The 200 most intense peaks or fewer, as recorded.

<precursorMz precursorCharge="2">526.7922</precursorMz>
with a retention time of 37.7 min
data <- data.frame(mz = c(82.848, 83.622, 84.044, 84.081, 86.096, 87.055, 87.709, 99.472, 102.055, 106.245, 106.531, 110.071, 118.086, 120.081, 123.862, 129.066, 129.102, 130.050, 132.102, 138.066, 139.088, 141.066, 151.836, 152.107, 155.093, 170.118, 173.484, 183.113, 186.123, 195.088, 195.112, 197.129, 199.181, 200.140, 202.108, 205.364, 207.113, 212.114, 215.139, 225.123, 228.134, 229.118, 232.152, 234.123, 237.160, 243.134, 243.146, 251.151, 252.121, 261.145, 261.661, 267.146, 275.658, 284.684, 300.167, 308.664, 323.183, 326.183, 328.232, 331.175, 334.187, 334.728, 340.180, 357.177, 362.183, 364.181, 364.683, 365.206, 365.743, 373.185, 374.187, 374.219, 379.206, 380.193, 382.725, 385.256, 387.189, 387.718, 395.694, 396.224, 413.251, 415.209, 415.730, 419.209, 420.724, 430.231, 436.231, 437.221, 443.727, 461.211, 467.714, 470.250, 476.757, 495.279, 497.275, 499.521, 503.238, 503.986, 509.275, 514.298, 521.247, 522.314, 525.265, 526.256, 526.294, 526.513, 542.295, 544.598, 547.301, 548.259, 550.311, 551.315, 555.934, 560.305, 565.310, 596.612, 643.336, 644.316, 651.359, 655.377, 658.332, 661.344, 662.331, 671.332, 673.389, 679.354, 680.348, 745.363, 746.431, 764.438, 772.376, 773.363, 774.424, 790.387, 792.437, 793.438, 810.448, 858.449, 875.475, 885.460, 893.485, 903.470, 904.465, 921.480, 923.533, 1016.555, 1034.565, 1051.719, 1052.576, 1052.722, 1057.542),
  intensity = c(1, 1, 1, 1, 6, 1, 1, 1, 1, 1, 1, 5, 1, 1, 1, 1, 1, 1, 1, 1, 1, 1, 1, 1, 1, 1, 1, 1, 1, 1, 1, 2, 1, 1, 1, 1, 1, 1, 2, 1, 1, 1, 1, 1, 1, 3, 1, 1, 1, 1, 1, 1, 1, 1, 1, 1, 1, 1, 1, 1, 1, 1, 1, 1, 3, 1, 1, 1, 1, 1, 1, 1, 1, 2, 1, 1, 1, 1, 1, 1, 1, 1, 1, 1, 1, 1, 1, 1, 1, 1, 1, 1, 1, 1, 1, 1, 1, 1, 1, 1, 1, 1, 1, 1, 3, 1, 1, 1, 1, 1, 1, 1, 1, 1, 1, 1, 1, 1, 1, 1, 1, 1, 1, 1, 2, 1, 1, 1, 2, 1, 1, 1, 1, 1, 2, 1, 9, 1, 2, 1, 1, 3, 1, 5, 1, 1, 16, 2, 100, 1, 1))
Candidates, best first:
#1 ELHGKNLEL (99%)
Elemental formula: C46H77N13O15
Backbone bonds with an ion: 7 of 8
Neutral mass: 1051.570 Da
Stretches of unproven order: G4-K5
Assigned peaks: 84.044 imm. E-H2O; 84.081 imm. K-NH3; 86.096 imm. L/I; 87.055 imm. N; 102.055 a1; 110.071 imm. H; 132.102 y1; 215.139 a2; 225.123 b2-H2O; 243.134 b2; 261.145 y2; 300.167 int. GKN; 323.183 int. HGK; 331.175 b6-H2O 2+; 340.180 b6 2+; 357.177 int. NLE; 362.183 b3-H2O; 380.193 b3; 387.718 b7-H2O 2+; 413.251 int. GKNL; 419.209 b4-H2O; 547.301 b5-H2O; 565.310 b5; 651.359 a6; 655.377 y6-H2O; 661.344 b6-H2O; 662.331 b6-NH3; 673.389 y6; 679.354 b6; 764.438 a7; 774.424 b7-H2O; 792.437 b7; 793.438 b7 iso1; 810.448 y7; 893.485 a8; 903.470 b8-H2O; 904.465 b8-H2O iso1; 921.480 b8; 923.533 y8; 1052.576 precursor

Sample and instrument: The material is from Homo sapiens. Experimental condition: run type: fraction series; strain: SK-N-MC expressing HLA-A*02:01; material: cells; health: Ewing sarcoma; treatment: untreated; extract: HLA class I peptides (bb7.2 immunoprecipitation); fraction: 7. Undigested sample; no protease applied. These spectra were measured on Orbitrap Fusion.